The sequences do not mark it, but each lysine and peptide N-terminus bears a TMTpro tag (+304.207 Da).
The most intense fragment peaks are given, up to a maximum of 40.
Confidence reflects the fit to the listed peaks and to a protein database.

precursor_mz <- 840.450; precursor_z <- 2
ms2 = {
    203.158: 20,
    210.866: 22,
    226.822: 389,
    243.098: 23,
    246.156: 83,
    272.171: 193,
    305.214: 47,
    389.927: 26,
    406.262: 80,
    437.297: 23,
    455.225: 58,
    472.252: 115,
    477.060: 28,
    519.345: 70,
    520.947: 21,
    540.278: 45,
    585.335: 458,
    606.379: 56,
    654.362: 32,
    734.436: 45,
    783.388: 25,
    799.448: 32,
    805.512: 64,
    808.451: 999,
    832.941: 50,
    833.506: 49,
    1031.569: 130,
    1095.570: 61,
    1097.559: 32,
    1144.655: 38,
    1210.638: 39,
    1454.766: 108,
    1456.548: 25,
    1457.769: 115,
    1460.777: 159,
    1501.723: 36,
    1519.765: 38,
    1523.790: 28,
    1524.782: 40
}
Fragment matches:
- 246.156: y2
- 305.214: intact tag
- 406.262: b1
- 455.225: y4-NH3
- 472.252: y4
- 519.345: b2
- 585.335: y5
- 606.379: b3
- 734.436: b4
- 805.512: a5
- 808.451: parent-CH4SO++
- 833.506: b5
- 1031.569: b7-CH4SO
- 1095.570: b7
- 1097.559: y10-CH4SO
- 1144.655: b8-CH4SO
- 1210.638: y11-CH4SO
Peptide: TLSQVM[+15.9949]DIPEAR
Confidence: 99%
Mods: oxidation on M6
Molecular formula: C65[13C]7H123N17[15N]2O24S
Calculated monoisotopic mass: 1678.8885 Da
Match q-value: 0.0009
Protein: NADH dehydrogenase I chain E (nuoE, Q6MIR6)
Location: 50-61
Taxon: Bdellovibrio bacteriovorus

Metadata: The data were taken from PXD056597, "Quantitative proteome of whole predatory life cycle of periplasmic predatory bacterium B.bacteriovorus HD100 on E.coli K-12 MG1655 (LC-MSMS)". Derived from Bdellovibrio bacteriovorus HD100. Sample conditions: strain: HD100 and K-12 MG1655; material: cell pellet; genotype: wild type; medium: Ca/HEPES buffer. Protein digestion was performed with trypsin. Mass spectrometer: Orbitrap Fusion Lumos.